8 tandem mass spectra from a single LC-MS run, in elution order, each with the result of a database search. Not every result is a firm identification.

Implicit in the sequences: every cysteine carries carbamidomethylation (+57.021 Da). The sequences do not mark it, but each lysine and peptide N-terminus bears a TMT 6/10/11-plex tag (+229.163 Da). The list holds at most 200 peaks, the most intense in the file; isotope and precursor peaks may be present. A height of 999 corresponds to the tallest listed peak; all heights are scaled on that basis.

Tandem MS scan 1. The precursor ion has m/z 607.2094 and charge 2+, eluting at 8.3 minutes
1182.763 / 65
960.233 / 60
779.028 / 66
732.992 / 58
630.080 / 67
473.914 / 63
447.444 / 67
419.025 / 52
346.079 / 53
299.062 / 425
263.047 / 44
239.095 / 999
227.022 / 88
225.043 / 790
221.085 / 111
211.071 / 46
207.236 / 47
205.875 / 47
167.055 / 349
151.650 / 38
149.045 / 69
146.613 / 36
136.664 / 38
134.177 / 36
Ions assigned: nothing assigned
Hits: not identified

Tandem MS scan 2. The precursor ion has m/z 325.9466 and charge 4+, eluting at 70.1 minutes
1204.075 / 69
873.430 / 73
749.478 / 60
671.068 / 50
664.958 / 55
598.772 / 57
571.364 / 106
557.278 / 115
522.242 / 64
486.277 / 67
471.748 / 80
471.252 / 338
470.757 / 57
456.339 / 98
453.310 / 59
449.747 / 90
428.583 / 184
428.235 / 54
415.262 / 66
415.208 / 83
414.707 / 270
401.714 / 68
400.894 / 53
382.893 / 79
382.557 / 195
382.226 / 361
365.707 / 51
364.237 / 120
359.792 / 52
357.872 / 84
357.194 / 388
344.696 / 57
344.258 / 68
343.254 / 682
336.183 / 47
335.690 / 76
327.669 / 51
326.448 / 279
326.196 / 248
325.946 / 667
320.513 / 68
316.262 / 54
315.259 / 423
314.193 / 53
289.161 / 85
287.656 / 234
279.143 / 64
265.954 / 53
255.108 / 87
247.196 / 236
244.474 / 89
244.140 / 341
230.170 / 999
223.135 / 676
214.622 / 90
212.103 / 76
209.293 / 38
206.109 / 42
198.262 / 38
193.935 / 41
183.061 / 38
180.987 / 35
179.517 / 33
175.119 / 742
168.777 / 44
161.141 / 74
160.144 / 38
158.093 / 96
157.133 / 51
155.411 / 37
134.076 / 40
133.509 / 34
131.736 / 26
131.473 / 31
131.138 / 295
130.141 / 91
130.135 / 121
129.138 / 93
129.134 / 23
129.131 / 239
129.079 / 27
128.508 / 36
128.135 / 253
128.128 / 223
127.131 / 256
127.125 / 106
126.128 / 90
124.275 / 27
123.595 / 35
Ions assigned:
y(1)	175.119
y(3)²⁺	223.135
y(4)²⁺	287.656
y(5)²⁺	365.707
y(5)³⁺	244.140
b(1)	343.254
b(2)	456.339
b(3)	571.364
b(4)²⁺	364.237
y(1)-NH3	158.093
y(2)-NH3	314.193
y(3)-NH3	428.235
y(3)-NH3²⁺	214.622
y(4)-NH3	557.278
y(4)-NH3²⁺	279.143
y(5)-NH3²⁺	357.194
y(6)-NH3²⁺	414.707
y(7)-H2O²⁺	470.757
y(7)-NH3²⁺	471.252
a(1)	315.259
p⁴⁺	325.946
whole tag	230.170
tag reporter	126.128
tag reporter	127.125
tag reporter	127.131
tag reporter	128.128
tag reporter	128.135
tag reporter	129.131
tag reporter	129.134
tag reporter	129.138
tag reporter	130.135
tag reporter	130.141
tag reporter	131.138
y(5)³⁺+i	244.474
a(1)+i	316.262
p⁴⁺+i	326.196
p⁴⁺+2i	326.448
b(1)+i	344.258
y(6)-NH3²⁺+i	415.208
Hits:
  ILDRENRR - very likely, 95%
Modifications: only the fixed ones
Theoretical neutral mass: 1299.7574 Da
Matched intensity: 73%

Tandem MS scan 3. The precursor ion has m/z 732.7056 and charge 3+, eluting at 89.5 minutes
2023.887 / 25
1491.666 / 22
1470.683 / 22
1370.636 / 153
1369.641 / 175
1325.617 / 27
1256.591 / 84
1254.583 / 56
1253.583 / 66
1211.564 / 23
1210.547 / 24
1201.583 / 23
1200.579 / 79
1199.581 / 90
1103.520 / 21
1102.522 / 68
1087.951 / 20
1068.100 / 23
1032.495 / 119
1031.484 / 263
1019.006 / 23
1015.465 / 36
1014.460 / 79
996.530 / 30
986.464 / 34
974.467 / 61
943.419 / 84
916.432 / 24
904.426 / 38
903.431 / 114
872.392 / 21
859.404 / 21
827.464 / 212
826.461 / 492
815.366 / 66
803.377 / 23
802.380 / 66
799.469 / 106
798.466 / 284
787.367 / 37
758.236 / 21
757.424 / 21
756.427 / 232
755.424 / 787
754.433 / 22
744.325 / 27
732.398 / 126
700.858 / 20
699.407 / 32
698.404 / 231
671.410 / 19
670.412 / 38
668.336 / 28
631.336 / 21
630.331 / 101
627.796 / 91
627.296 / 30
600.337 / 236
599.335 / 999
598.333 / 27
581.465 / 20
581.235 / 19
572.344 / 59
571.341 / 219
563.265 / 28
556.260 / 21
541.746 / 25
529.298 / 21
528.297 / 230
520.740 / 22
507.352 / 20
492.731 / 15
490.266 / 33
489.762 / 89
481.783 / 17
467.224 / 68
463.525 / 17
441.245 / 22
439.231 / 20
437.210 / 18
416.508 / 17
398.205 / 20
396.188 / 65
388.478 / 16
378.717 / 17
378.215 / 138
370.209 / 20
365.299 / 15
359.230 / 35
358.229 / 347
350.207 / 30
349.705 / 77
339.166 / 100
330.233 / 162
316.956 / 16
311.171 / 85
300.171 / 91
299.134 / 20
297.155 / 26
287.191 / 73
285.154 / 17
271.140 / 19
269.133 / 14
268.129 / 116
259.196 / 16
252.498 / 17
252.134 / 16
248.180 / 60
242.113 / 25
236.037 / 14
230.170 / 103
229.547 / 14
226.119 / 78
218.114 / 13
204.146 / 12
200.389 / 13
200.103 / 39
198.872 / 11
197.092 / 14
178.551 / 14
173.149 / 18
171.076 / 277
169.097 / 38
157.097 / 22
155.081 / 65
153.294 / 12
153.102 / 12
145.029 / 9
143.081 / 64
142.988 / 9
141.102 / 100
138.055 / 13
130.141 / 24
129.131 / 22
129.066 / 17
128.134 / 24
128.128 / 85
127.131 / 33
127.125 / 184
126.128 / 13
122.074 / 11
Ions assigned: nothing assigned
Hits: not identified

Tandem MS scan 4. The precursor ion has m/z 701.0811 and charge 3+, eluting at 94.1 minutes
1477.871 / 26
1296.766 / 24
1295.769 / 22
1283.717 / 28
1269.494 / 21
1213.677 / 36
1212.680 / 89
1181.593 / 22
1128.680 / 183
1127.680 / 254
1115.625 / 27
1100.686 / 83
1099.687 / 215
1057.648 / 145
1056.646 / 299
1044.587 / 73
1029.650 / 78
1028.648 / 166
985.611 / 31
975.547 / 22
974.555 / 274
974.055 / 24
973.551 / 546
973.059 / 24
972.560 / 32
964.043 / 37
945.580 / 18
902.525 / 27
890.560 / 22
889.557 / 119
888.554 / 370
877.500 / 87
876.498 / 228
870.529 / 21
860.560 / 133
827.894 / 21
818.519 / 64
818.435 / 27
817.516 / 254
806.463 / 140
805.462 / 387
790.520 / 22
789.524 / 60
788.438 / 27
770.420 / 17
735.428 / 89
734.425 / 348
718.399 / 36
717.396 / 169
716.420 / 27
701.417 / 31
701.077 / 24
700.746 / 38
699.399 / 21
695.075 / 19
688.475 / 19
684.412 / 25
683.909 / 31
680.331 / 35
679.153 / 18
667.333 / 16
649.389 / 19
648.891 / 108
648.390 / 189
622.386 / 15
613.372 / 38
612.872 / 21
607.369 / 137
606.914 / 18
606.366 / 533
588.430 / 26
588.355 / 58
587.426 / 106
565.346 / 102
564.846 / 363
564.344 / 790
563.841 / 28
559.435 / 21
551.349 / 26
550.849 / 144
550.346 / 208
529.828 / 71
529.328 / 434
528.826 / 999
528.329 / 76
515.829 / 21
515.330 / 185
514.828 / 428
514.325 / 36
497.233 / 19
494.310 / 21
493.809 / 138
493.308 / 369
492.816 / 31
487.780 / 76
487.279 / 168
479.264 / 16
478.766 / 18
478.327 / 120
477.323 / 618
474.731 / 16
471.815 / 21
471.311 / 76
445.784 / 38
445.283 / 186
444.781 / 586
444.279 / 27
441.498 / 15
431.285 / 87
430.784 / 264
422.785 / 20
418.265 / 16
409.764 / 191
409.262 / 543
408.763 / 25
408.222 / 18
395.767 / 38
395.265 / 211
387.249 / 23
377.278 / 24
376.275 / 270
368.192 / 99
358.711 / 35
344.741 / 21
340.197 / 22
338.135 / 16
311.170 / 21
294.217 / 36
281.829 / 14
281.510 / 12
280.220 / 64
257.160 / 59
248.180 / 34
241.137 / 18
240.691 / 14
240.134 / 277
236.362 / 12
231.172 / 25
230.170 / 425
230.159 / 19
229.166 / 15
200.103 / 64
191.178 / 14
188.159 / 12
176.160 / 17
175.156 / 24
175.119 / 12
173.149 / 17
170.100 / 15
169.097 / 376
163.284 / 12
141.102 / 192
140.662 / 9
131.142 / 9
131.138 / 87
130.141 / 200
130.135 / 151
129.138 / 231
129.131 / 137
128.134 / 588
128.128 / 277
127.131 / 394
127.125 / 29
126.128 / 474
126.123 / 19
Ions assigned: nothing assigned
Hits: no peptide assigned

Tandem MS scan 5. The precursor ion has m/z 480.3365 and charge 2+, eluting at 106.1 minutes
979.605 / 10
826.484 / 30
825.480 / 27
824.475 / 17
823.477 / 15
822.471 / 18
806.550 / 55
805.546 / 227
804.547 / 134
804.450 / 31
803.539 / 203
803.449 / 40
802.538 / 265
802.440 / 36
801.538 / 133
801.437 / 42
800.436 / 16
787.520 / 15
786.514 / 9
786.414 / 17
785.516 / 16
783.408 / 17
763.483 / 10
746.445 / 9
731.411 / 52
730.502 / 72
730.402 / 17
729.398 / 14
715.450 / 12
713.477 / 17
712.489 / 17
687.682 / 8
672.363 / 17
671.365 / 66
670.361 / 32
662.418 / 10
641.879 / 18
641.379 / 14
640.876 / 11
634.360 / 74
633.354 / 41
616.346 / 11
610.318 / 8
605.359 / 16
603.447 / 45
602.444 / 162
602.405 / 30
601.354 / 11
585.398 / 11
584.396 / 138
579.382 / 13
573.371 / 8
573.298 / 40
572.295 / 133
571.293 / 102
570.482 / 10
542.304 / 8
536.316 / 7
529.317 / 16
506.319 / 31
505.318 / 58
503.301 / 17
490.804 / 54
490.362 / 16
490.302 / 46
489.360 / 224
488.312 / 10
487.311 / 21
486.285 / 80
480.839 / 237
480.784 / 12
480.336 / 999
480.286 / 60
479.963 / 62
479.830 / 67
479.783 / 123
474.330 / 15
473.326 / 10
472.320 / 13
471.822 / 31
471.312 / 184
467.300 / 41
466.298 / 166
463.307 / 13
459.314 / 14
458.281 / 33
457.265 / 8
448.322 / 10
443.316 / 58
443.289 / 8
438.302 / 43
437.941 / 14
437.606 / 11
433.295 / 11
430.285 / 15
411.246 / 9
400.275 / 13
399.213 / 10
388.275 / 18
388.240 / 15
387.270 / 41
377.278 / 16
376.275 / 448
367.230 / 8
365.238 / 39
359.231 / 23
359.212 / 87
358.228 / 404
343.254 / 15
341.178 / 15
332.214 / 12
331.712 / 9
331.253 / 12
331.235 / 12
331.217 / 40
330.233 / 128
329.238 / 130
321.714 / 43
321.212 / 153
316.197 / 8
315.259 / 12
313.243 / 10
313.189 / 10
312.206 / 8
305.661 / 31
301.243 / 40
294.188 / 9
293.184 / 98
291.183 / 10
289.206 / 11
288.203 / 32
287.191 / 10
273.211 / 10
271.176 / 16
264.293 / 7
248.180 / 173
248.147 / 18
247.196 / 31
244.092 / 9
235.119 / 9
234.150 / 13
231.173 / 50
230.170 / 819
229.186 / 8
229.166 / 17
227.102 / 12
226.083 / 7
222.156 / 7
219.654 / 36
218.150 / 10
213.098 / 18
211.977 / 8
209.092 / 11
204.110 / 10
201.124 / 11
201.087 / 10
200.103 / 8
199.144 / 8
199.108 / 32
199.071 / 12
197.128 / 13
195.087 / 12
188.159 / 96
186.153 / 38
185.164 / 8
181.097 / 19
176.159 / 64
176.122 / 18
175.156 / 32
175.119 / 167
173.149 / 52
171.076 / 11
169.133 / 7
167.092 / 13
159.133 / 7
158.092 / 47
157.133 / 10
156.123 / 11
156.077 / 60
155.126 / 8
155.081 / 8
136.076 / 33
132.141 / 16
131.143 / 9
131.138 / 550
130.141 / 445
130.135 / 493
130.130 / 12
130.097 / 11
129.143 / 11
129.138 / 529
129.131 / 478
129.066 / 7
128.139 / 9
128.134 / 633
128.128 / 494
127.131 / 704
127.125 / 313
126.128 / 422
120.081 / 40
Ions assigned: nothing assigned
Hits: unassigned

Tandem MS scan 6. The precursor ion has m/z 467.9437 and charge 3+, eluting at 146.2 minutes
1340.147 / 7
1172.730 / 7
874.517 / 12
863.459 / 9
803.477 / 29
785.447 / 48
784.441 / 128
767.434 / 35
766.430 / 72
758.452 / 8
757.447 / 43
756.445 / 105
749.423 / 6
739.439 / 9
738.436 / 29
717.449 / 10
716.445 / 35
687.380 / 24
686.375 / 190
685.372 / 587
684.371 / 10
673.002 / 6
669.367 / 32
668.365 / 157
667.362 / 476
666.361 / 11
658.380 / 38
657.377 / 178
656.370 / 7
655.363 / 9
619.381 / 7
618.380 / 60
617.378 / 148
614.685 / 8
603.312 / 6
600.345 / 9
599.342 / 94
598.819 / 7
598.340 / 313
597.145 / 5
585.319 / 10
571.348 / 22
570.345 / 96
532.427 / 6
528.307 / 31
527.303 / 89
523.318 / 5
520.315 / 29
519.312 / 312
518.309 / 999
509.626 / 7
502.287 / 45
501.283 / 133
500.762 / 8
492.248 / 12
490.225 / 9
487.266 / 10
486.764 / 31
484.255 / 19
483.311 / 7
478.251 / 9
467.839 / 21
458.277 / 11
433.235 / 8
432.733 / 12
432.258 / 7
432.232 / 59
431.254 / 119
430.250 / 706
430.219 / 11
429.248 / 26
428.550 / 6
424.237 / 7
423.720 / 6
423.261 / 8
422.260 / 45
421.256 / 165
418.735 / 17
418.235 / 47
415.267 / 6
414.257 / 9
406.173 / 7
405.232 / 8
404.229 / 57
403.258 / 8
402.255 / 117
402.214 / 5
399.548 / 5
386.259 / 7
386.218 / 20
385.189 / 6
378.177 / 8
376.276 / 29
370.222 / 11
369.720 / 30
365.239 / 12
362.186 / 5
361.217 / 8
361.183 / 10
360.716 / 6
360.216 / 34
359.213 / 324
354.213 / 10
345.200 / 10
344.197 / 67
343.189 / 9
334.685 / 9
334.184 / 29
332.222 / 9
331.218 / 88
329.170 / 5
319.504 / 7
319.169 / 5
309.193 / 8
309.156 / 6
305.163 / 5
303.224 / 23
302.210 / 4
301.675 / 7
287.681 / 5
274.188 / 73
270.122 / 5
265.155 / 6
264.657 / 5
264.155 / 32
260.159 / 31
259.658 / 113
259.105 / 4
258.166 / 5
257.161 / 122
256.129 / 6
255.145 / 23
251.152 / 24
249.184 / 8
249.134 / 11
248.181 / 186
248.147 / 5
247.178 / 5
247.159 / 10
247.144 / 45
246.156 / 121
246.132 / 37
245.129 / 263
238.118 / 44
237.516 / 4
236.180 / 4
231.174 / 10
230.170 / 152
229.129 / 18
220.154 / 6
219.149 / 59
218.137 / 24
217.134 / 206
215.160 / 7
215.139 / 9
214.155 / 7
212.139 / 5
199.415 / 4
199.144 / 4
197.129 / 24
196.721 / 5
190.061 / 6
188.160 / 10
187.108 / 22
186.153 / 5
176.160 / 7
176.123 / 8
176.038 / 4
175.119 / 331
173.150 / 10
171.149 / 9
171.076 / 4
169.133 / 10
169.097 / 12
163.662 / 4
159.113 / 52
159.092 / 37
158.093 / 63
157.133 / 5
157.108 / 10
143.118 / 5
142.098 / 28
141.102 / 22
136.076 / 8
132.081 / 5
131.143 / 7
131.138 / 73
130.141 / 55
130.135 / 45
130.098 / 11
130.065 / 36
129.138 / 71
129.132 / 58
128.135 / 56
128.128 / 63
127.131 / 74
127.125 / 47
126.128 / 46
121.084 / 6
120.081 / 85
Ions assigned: nothing assigned
Hits: not identified

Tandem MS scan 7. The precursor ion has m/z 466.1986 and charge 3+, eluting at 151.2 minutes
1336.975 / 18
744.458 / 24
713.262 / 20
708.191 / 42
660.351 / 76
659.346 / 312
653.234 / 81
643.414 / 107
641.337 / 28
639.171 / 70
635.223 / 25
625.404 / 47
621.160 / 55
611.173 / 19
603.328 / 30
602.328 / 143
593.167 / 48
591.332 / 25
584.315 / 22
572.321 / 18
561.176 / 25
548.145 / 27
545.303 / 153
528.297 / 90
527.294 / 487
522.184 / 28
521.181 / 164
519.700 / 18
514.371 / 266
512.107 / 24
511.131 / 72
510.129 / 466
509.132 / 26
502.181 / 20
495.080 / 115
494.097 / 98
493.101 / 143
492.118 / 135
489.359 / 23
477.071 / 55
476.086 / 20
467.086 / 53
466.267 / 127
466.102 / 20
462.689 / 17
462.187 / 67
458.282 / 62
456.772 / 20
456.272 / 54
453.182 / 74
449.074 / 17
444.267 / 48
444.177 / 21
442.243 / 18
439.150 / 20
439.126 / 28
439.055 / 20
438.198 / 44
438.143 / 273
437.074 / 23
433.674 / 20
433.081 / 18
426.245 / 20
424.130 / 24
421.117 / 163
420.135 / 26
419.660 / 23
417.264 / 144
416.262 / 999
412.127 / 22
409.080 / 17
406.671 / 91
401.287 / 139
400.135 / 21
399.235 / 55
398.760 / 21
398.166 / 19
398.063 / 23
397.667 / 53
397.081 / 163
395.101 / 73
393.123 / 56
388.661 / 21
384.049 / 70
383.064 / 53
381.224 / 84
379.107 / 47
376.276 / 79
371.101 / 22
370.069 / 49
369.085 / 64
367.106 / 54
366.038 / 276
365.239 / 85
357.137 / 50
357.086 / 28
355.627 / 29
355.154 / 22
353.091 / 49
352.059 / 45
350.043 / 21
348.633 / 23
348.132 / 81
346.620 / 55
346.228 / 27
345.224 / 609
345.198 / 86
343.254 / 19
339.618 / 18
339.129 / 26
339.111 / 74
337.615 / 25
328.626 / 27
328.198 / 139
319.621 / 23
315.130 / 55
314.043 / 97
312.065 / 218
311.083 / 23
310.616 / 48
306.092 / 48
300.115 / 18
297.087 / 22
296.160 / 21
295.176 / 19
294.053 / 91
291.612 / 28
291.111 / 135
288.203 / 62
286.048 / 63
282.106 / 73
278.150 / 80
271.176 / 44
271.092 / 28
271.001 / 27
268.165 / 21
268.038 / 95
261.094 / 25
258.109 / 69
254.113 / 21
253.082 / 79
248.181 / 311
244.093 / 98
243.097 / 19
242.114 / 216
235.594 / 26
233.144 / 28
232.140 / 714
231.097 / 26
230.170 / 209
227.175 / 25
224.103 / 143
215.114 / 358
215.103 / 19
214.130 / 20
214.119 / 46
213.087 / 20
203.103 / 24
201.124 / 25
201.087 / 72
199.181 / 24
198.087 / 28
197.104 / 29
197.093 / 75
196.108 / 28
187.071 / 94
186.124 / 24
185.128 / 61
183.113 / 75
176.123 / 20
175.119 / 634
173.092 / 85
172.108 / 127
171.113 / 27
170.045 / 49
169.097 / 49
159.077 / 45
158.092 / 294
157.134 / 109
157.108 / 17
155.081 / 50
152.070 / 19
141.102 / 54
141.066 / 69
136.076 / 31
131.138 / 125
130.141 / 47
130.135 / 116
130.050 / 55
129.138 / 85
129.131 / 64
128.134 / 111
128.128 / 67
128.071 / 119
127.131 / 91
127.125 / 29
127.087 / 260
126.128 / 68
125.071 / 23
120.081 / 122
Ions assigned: nothing assigned
Hits: unidentified

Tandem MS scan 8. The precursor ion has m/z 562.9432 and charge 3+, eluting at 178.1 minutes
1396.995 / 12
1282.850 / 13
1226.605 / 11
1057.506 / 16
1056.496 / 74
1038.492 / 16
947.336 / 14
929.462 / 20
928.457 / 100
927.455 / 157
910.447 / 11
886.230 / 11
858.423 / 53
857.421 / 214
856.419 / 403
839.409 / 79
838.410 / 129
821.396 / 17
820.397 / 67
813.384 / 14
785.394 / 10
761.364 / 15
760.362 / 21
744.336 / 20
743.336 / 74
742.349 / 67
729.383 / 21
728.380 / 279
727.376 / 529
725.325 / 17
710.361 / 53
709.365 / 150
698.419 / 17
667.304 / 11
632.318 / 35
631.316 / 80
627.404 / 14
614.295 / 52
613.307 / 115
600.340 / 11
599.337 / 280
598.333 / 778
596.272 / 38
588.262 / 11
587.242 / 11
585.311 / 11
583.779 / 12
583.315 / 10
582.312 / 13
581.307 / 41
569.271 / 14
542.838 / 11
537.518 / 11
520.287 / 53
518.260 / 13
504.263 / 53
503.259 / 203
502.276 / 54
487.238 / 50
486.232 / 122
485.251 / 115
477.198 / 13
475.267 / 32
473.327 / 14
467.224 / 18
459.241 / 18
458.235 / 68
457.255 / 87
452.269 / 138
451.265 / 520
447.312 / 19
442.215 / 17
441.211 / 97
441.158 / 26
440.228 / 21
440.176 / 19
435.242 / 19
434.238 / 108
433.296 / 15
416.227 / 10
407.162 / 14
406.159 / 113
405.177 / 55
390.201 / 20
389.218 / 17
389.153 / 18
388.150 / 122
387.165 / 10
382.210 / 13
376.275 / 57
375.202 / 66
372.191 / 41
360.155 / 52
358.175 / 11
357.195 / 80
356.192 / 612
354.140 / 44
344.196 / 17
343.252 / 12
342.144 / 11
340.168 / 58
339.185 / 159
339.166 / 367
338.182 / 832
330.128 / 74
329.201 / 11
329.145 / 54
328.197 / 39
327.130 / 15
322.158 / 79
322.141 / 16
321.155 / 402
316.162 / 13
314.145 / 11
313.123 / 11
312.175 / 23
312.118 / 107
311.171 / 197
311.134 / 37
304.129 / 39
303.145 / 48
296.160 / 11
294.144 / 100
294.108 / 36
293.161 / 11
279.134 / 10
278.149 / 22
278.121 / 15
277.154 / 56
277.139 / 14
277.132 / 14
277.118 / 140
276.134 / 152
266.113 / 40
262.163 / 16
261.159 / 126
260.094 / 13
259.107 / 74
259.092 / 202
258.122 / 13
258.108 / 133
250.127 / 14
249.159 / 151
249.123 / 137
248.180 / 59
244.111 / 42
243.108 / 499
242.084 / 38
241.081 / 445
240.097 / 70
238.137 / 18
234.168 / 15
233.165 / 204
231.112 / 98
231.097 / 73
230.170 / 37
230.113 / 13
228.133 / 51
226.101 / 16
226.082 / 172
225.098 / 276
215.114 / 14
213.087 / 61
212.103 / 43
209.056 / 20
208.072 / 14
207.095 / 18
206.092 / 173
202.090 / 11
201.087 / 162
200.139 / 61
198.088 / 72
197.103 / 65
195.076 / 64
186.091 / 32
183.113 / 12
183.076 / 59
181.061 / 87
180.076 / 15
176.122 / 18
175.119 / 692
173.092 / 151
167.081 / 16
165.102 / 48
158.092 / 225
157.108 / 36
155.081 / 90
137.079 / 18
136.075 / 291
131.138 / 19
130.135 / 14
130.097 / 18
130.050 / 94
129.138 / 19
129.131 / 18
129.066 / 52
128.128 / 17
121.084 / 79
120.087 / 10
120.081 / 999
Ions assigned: nothing assigned
Hits: unknown

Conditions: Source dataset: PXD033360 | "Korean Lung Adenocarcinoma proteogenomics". Origin (species): Homo sapiens. Conditions of this sample: material: lung tissue; clinical group: never-smoker lung adenocarcinoma without EGFR or ALK alteration; extract: tryptic peptides, high-pH reversed-phase fraction, global proteome; fraction: 19. Peptides were produced with trypsin as the protease. These are HCD spectra acquired on Q Exactive.